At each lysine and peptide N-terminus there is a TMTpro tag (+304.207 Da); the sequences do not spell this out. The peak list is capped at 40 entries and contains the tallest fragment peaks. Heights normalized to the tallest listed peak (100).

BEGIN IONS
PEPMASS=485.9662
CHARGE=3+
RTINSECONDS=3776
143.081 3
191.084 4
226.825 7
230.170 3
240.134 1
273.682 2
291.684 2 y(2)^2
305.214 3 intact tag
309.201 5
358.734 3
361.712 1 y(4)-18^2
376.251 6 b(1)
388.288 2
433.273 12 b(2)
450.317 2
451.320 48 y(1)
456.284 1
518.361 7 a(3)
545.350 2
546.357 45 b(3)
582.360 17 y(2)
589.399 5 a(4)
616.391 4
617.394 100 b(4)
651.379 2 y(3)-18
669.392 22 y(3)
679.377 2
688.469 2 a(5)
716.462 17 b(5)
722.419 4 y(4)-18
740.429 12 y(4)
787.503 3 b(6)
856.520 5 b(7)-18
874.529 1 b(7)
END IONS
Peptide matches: {"AGLAVASMK": "almost certain, 99%"}
Mods: only the fixed ones; Elemental formula: C52[13C]14H116N12[15N]4O17S; Calculated mass: 1454.8776 Da; Error: -0.6 ppm; Cleavages seen: 8 of 8; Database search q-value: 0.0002; Observed mass: 1454.877 Da; Order taken from the database: none

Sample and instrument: Protease: trypsin. MS instrument: Orbitrap Fusion Lumos.